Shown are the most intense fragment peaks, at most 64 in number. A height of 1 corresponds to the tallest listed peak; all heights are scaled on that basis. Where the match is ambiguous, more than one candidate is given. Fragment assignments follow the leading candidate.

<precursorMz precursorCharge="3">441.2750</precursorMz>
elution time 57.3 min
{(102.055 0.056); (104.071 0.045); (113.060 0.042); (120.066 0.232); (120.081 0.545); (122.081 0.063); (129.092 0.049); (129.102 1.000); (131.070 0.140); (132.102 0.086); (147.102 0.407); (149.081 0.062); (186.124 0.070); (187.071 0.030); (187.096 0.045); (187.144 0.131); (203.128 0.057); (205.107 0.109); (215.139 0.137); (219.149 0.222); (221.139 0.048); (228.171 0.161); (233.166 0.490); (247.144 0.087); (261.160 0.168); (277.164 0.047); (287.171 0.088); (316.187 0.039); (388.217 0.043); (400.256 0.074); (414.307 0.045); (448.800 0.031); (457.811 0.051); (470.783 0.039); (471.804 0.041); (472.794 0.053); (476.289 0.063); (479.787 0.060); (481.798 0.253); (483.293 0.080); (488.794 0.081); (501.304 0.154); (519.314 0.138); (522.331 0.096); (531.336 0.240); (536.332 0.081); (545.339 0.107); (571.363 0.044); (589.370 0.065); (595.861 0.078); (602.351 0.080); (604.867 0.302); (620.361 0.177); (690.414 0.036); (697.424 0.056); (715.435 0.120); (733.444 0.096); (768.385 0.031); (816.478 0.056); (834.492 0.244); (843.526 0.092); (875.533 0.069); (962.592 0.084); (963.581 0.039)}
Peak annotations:
102.06  y1-H2O+
120.07  y1+
120.08  F immonium
186.12  int. GK
215.14  y2-H2O+
219.15  int. FV-CO
228.17  int. VK
233.17  a2+
247.14  int. FV
261.16  b2+
287.17  int. TGK
316.19  y3-H2O+
388.22  int. TGKT
400.26  int. LTGK
472.79  y9-H2O++
476.29  int. FVKT
481.80  y9++
501.30  y5-H2O+
519.31  y5+
522.33  y10-H2O++
531.34  y10++
536.33  b10-H2O++
545.34  b10++
571.36  b5-H2O+
589.37  b5+
595.86  y11-H2O++
602.35  y6-H2O+
604.87  y11++
620.36  y6+
715.44  y7-H2O+
733.44  y7+
816.48  y8-H2O+
834.49  y8+
962.59  y9+
Best match: IFVKTLTGKTIT
Match confidence: 99%
Modifications: none | Precursor error: +1.1 ppm | Share of listed intensity explained: 61% | Bond coverage: 9 of 11 | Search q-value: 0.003 | Observed mass: 1320.803 Da | Order not fixed by the main ion series: G8-T10

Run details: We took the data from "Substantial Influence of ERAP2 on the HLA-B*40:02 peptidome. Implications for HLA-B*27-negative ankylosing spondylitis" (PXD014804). The sample under study is from Homo sapiens. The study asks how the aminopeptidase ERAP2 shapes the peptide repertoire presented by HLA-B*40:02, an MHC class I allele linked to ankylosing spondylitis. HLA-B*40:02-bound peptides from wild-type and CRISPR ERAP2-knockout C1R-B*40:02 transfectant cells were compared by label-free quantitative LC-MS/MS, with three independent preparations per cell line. Conditions of this sample: strain: HMy2.C1R transfected with HLA-B*40:02; material: B lymphoblastoid cells; extract: HLA class I-bound peptides (W6/32 immunoaffinity, acid elution). Protease: none. MS/MS on Q Exactive, fragmentation by HCD.